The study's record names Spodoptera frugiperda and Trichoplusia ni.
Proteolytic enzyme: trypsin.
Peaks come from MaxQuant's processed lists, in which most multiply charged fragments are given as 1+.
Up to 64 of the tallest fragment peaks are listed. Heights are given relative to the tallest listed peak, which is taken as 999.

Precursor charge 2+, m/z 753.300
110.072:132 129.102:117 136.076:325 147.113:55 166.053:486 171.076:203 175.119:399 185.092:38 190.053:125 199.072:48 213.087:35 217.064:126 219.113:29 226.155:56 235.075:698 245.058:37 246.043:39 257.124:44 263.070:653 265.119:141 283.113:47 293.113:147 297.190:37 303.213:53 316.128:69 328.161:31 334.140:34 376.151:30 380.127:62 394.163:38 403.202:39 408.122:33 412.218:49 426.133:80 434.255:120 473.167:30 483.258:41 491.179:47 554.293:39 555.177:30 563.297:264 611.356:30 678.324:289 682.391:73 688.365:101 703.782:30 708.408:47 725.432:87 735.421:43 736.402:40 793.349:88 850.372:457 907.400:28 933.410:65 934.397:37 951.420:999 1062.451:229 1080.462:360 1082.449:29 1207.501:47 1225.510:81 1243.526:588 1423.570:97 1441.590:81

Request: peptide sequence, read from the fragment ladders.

The precursor has m/z 753.300 and charge 2+, which gives a neutral mass of 1504.585 Da.

We read the y series from the C-terminus, starting from water plus a proton (19.018):
y1 175.119: +156.101 = R
y2 303.213: +128.094 = K
y3 434.255: +131.042 = M
y4 563.297: +129.042 = E
y5 678.324: +115.027 = D
y6 793.349: +115.025 = D
y7 850.372: +57.023 = G
y8 951.420: +101.048 = T
y9 1080.462: +129.042 = E
y10 1243.526: +163.064 = Y
How far from the last y ion to MH+? 262.07 = a gap that could be D + M(+15.99), or M + M

b series, reading in from the N-terminus, initial value a proton (1.007):
b2 263.070: +262.063 = a gap that could be D + M(+15.99), or M + M
b3 426.133: +163.063 = Y
b4 555.177: +129.044 = E

These steps get as far as <gap 262.063>YETGDDEMKR, leaving the gaps open.

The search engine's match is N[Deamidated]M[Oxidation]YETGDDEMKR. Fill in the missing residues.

N[Deamidated]M[Oxidation] accounts for the 262.063 gap (calc. 262.062).
Whole peptide: calculated 1504.581 Da, measured 1504.585.

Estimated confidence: 99%
Peak assignments: 175.119 y1 | 303.213 y2 | 434.255 y3 | 563.297 y4 | 678.324 y5 | 793.349 y6 | 850.372 y7 | 951.420 y8 | 1080.462 y9 | 1243.526 y10 | 263.070 b2 | 426.133 b3 | 555.177 b4 | 933.410 y8-H2O | 934.397 y8-NH3 | 1062.451 y9-H2O | 1225.510 y10-H2O | 199.072 b2-CH4SO | 245.058 b2-H2O | 246.043 b2-NH3 | 408.122 b3-H2O | 491.179 b4-CH4SO | 235.075 a2 | 265.119 int(YE-CO) | 293.113 int(YE) | 376.151 int(YET-H2O) | 394.163 int(YET) | 136.076 immonium Y